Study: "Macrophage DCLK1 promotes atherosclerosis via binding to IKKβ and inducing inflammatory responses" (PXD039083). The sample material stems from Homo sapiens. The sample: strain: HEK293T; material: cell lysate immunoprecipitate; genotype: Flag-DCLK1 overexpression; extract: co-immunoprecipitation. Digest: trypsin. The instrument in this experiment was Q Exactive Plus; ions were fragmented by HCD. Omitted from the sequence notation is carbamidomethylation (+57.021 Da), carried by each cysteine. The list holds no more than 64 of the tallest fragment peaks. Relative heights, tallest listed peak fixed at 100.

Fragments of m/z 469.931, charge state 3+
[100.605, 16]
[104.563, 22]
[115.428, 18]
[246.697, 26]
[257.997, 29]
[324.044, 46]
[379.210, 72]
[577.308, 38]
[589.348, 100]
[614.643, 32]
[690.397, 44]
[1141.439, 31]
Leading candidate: KWVYLEPIFGR
Confidence: 90%
Modifications: none
Molecular formula: C70H102N16O15
Monoisotopic mass: 1406.7711 Da
Explained intensity: 54%
Backbone bonds with an ion: 4 of 10
Organism: Homo sapiens
Order not fixed by the main ion series: K1-Y4, P7-I8, F9-R11
Fragment assignments: 379.210 -> y3, 589.348 -> y5, 577.308 -> b4, 690.397 -> b5